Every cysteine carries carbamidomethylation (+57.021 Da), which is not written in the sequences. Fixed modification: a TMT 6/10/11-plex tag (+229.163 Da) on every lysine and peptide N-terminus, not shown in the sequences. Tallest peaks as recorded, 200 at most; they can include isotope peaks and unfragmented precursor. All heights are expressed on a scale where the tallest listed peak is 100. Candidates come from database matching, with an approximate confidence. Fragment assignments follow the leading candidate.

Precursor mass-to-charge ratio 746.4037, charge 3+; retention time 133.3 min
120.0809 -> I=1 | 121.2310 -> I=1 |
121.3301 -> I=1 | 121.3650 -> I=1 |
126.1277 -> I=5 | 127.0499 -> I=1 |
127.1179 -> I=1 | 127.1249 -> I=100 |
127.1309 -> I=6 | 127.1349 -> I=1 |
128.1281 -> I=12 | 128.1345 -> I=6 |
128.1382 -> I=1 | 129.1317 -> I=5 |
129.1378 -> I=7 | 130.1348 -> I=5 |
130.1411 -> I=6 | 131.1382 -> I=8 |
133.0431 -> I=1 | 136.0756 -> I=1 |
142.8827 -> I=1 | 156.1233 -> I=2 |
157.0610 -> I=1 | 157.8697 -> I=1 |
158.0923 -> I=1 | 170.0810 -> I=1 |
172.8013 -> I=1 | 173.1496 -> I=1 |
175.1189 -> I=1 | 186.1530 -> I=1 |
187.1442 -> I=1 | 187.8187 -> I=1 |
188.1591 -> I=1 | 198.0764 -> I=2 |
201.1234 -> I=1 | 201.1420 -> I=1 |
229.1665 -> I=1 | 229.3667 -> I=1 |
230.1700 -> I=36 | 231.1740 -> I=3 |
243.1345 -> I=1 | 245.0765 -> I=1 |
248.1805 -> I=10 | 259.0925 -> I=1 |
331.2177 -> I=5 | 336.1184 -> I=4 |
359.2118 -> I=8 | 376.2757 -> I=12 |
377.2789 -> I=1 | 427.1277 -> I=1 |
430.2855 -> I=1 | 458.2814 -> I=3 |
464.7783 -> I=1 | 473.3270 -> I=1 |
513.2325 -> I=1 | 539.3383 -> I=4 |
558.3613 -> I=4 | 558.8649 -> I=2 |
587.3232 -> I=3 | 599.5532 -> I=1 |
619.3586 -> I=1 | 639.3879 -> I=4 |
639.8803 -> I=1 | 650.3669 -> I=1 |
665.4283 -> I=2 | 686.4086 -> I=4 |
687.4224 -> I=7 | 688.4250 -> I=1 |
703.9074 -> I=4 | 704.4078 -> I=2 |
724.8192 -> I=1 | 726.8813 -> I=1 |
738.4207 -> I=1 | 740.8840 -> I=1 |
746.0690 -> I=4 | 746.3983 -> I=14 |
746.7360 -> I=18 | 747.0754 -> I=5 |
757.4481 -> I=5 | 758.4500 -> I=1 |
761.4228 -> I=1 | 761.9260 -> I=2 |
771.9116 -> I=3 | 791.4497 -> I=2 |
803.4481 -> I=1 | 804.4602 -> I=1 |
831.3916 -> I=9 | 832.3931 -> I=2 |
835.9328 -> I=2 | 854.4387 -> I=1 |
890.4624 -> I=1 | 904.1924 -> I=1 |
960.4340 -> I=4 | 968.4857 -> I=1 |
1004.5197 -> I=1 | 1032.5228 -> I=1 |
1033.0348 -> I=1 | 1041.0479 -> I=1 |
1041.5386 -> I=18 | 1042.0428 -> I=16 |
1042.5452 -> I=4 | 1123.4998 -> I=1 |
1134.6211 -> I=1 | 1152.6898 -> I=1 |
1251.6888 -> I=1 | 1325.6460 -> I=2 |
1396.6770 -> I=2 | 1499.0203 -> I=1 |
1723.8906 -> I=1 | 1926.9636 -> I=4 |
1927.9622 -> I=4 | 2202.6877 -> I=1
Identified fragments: 120.0809 (imm F); 126.1277 (reporter); 127.1249 (reporter); 127.1309 (reporter); 127.1349 (reporter); 128.1281 (reporter); 128.1345 (reporter); 128.1382 (reporter); 129.1317 (reporter); 129.1378 (reporter); 130.1348 (reporter); 130.1411 (reporter); 131.1382 (reporter); 136.0756 (imm Y); 230.1700 (cleaved tag); 231.1740 (cleaved tag isotope); 331.2177 (a_1); 359.2118 (b_1); 376.2757 (y_1); 377.2789 (y_1 isotope); 430.2855 (a_2); 458.2814 (b_2); 539.3383 (y_2); 587.3232 (b_3); 639.3879 (y_6++); 650.3669 (EYK internal); 686.4086 (y_3); 703.9074 (y_7++); 704.4078 (y_7++ isotope); 740.8840 (b_8++); 746.3983 (parent+++); 746.7360 (parent+++ isotope); 747.0754 (parent+++ 2nd isotope); 757.4481 (y_4); 758.4500 (y_4 isotope); 761.4228 (y_8++); 761.9260 (y_8++ isotope); 831.3916 (b_5); 832.3931 (b_5 isotope); 890.4624 (y_10++); 960.4340 (b_6); 1123.4998 (b_7)
Peptide matches:
1. EVEEDEYKAFYK 99%
PTMs: only the fixed ones | Error: +0.9 ppm | Intensity explained: 69% | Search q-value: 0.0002 | Protein: Endoplasmin (HSP90B1, P14625) | Organism: Homo sapiens | Measured neutral mass: 2236.189 Da | Residues whose order the peaks leave open: none

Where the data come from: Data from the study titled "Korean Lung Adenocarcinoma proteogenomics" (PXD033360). Species: Homo sapiens. The sample: material: lung tissue; clinical group: never-smoker lung adenocarcinoma without EGFR or ALK alteration; extract: tryptic peptides, high-pH reversed-phase fraction, global proteome; fraction: 3. Protein cleavage by trypsin. Setup: Q Exactive, HCD.